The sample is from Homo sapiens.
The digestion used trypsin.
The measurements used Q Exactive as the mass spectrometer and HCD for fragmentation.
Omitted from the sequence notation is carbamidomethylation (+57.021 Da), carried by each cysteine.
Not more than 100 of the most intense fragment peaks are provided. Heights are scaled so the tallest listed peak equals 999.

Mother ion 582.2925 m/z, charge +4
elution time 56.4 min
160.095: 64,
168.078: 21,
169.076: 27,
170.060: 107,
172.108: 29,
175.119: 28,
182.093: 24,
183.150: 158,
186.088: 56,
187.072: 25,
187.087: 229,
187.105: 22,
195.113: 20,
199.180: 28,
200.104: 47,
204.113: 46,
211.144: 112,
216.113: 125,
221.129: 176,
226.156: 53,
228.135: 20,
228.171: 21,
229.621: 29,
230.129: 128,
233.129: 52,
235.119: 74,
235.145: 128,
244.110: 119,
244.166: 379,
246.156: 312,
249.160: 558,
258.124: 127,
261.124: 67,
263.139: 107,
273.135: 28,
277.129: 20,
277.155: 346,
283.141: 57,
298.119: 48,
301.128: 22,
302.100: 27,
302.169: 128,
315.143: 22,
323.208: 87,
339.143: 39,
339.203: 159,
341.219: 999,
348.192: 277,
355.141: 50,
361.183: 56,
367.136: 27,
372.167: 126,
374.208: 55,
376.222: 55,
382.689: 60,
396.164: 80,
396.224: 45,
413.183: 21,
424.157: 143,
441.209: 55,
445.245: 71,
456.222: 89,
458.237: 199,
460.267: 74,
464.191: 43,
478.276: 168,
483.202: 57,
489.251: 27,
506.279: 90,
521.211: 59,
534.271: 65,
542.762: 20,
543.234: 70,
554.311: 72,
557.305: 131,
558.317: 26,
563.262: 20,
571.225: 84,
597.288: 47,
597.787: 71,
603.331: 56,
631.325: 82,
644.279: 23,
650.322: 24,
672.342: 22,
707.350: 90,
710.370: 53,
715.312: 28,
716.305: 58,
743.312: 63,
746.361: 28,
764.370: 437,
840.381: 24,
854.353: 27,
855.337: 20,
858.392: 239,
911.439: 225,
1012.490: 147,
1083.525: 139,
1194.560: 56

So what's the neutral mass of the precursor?
A neutral mass of 2325.141 Da follows from (m/z − 1.00728) × 4.

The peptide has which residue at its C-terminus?
K (lysine).

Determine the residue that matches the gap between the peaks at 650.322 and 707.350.
Taking the difference yields 57.028, in agreement with glycine (G), residue mass 57.021.

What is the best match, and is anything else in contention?
YIAWPLQGWQATFGGGDHPPK (confidence 99%)

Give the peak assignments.
160.10 (y4^3+) | 172.11 (QA-CO internal) | 183.15 (PL-CO internal) | 186.09 (QG internal) | 195.11 (PP internal) | 200.10 (QA internal) | 211.14 (PL internal) | 216.11 (GW-CO internal) | 226.16 (y2-H2O) | 230.13 (AW-CO internal) | 235.12 (HP internal) | 244.11 (GW internal) | 244.17 (y2) | 249.16 (a2) | 258.12 (AW internal) | 277.16 (b2) | 323.21 (y3-H2O) | 339.20 (PLQ internal) | 341.22 (y3) | 348.19 (b3) | 367.14 (GGDH internal) | 372.17 (QGW internal) | 382.69 (y8^2+) | 396.22 (PLQG internal) | 456.22 (y9^2+) | 460.27 (y4-H2O) | 478.28 (y4) | 506.28 (a4) | 534.27 (b4) | 597.29 (y12-H2O^2+) | 597.79 (y12-NH3^2+) | 603.33 (a5) | 631.33 (b5) | 650.32 (y6) | 707.35 (y7) | 746.36 (y8-H2O) | 764.37 (y8) | 911.44 (y9) | 1012.49 (y10) | 1083.53 (y11) | 1194.56 (y12-NH3)

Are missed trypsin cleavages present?
None.